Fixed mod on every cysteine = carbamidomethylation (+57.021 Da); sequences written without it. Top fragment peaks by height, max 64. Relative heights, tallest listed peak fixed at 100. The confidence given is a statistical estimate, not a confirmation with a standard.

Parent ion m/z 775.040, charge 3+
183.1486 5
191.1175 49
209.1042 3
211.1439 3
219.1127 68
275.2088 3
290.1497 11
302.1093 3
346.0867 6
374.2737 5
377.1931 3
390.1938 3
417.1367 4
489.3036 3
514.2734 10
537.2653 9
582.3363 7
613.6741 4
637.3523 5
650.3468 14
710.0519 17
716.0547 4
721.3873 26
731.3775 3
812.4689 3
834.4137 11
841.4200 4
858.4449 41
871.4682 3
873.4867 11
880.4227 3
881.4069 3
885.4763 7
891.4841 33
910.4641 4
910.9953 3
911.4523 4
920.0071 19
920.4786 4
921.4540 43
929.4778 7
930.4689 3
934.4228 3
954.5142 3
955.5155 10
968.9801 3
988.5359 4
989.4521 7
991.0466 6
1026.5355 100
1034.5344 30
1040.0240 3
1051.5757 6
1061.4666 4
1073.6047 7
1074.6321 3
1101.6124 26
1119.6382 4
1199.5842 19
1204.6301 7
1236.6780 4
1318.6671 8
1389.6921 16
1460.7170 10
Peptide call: FADDDWLAANGLLSTEDDVKK
Est. probability: 0.90
Modified residues: none; Formula: C102H155N25O37; Monoisotopic mass: 2322.1016 Da; Share of listed intensity explained: 33%; Source protein: Cystathionine beta-synthase (SMACR_09602, A0A8S8ZJL7); Position in protein: 328-348; Protein's organism: Sordaria macrospora; Stretches of unproven order: F1-A2, D3-A9, G11-L12, T15-D17
Interpreted peaks: a2 191.1175 | b2 219.1127 | y2 275.2088 | int(DDD) 346.0867 | y3 374.2737 | int(DDW) 417.1367 | y4 489.3036 | y7 834.4137 | y16-H2O^2 871.4682 | y8 921.4540 | y17-NH3^2 929.4778 | y9 1034.5344 | y11 1204.6301 | y12 1318.6671

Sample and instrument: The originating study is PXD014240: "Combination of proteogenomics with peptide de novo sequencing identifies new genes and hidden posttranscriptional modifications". Sample: Sordaria macrospora. The sample: strain: R19027 (wild type); genotype: wild type; genome: PRJNA391581; material: mycelium; time: 7 days; medium: BMM liquid medium; method: trypsin digestion, pH 8. Protease used: trypsin.